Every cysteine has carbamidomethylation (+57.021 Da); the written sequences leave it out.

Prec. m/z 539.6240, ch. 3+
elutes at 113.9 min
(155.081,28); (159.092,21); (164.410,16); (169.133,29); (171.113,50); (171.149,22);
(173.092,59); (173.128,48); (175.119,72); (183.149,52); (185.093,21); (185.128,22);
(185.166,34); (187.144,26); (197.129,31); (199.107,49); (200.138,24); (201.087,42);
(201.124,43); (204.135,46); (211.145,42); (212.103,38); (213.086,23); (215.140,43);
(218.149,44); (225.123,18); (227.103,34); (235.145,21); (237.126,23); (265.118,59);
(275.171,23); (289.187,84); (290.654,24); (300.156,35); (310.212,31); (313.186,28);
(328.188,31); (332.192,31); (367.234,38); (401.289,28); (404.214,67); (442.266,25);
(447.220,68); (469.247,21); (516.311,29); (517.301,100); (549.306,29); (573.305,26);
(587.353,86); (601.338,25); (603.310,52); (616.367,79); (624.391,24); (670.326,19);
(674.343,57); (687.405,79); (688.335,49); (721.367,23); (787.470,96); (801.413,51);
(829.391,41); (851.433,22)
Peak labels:
m/z 218.149: y2 +AK
m/z 289.187: y3 +A
m/z 404.214: y4 +D
m/z 517.301: y5 +L
m/z 616.367: y6 +V
m/z 687.405: y7 +A
m/z 201.087: b2 +AE
m/z 442.266: b4 +KL
m/z 573.305: b5 +M
m/z 688.335: b6 +D
m/z 801.413: b7 +L
m/z 200.138: y2-H2O
m/z 201.124: y2-NH3
m/z 670.326: b6-H2O
m/z 173.092: a2
m/z 300.156: int(EAV)
m/z 328.188: int(VLD)
Leading candidate: AEKLMDLEAVLDAAK
Confidence: 99%
Competing matches: nothing close
Modified residues: none
Theoretical neutral mass: 1615.8491 Da
Error: +0.7 ppm
Cleavages seen: 11 of 14
Protein match: Biotin synthase (bioB, Q1LS73)
Stretches of unproven order: A1-E2, K3-L4, A14-K15

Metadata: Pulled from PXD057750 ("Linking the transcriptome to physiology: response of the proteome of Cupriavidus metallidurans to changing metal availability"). Sample species: Cupriavidus metallidurans CH34. Sample details: medium: Tris-buffered mineral salt medium with sodium gluconate. Digestion protease: trypsin. Spectra from Orbitrap Exploris 480, fragmentation method HCD.